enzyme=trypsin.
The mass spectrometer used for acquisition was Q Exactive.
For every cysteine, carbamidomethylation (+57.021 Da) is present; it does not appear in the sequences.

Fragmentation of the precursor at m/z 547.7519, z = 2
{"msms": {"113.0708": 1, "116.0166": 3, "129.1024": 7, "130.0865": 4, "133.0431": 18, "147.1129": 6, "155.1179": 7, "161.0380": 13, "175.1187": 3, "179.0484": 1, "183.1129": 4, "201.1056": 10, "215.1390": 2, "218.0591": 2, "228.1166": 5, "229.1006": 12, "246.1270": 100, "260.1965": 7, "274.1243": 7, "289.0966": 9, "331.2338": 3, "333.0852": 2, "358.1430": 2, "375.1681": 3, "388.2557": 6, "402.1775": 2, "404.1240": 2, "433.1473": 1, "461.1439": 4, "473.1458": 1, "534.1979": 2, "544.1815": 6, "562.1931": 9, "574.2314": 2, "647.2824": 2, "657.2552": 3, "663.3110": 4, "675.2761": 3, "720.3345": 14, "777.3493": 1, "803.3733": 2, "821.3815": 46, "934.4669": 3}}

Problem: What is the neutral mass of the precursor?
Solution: Result 1093.489 Da; calc: (m/z − 1.00728) × 2.

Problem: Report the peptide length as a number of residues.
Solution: 10 residues in total.

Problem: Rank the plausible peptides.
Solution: CITGDCGALK (99%)

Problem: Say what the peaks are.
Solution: 129.1024 (y1-H2O), 130.0865 (y1-NH3), 133.0431 (a1), 147.1129 (y1), 215.1390 (internal-IT), 218.0591 (internal-CG), 246.1270 (a2), 260.1965 (y2), 274.1243 (b2), 289.0966 (internal-CGA), 331.2338 (y3), 333.0852 (internal-GDC), 375.1681 (b3), 388.2557 (y4), 402.1775 (internal-CGAL), 404.1240 (internal-DCGA), 663.3110 (y6), 720.3345 (y7), 803.3733 (y8-H2O), 821.3815 (y8), 934.4669 (y9)

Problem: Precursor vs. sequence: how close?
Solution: Calculation gives m/z 547.7521, hence an error of -0.3 ppm.

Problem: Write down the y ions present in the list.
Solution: y1, y2, y3, y4, y6, y7, y8 and y9.

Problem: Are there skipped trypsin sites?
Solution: Zero missed sites.